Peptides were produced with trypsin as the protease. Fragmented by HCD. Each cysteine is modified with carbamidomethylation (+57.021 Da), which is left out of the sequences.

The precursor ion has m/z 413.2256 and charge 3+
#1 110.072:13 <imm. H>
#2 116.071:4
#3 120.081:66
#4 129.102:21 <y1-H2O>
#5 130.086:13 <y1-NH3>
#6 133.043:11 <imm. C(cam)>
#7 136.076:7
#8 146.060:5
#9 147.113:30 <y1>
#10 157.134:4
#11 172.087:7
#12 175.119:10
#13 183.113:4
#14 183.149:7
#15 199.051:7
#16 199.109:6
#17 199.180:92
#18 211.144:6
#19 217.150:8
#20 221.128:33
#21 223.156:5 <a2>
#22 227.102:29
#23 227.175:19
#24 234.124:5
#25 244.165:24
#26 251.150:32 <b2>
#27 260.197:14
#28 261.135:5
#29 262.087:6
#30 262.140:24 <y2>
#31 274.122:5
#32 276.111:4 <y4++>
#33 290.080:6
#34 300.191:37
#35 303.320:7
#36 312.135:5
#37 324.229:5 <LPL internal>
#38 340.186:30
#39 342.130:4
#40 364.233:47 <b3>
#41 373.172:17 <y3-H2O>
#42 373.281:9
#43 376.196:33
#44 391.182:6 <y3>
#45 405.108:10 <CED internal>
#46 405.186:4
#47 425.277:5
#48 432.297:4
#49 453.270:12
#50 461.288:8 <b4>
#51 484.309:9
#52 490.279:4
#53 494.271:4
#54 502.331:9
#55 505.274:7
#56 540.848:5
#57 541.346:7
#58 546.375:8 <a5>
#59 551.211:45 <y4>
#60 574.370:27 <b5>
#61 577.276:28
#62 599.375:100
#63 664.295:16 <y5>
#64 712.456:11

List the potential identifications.
LHLPLLCEDK - confident, 99%

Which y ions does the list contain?
y1, y2, y3, y4 and y5.

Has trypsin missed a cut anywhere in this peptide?
There are none.